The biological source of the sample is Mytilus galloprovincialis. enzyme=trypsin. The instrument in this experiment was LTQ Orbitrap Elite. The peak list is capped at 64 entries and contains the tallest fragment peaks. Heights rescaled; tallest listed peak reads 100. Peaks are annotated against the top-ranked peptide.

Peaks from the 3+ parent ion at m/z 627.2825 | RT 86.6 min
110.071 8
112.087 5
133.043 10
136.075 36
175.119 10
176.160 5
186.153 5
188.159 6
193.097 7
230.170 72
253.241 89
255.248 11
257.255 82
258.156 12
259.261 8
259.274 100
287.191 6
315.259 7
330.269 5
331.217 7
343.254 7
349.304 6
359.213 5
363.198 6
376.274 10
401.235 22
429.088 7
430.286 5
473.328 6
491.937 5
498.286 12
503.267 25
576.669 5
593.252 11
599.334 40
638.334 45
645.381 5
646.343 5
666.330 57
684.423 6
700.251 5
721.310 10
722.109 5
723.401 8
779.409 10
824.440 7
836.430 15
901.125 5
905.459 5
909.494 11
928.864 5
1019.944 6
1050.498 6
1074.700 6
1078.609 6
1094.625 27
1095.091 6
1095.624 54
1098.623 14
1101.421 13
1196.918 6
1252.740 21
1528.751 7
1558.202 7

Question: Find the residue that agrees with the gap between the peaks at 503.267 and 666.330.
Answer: The difference is 163.063, which corresponds to tyrosine (Y), residue mass 163.063.

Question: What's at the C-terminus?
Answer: It is arginine (R).

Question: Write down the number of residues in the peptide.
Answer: Residue count: 14.

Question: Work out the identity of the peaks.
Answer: 112.087 (R-NH3 immonium), 133.043 (C(cam) immonium), 136.075 (Y immonium), 175.119 (y1), 230.170 (intact tag), 258.156 (y2-H2O), 331.217 (a1), 359.213 (b1), 363.198 (y3), 503.267 (b3), 593.252 (y5), 638.334 (a4), 666.330 (b4), 721.310 (y6), 779.409 (b5), 836.430 (b6), 1101.421 (y9)

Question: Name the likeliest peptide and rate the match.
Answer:
#1 [+229.1629]-ESGYIGC[+57.0215]YQDDSTR	99%